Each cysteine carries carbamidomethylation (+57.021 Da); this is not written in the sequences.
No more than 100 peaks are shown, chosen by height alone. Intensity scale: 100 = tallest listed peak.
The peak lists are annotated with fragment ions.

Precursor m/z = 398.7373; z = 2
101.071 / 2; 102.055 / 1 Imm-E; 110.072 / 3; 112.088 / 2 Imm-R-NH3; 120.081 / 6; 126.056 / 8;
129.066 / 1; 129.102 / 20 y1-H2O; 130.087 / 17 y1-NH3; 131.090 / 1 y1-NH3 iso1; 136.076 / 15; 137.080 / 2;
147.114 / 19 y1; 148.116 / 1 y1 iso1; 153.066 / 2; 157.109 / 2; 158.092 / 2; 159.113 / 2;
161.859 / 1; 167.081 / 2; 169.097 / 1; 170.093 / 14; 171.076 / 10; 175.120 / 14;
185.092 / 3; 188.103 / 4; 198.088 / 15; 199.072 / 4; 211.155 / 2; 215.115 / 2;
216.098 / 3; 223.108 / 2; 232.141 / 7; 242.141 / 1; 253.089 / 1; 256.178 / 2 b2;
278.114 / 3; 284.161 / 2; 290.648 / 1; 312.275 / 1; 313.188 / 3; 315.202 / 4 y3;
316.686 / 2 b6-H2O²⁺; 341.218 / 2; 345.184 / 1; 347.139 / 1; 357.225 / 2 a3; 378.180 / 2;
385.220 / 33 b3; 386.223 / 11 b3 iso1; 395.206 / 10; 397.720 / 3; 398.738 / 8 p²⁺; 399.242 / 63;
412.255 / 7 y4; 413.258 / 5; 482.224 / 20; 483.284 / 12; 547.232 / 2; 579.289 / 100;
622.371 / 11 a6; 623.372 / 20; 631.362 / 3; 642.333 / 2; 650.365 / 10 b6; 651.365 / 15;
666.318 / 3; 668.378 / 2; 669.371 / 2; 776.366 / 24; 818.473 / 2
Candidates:
1. RVEPPAK: 90%
Formula: C35H61N11O10 | Calculated monoisotopic mass: 795.4603 Da | Measured neutral mass: 795.460 Da

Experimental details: The sample under study is from Drosophila melanogaster. Conditions of this sample: strain: w1118; material: sperm from seminal vesicles; time: 7 days old; medium: cornmeal medium. The proteins underwent trypsin digestion. These spectra were measured on Q Exactive.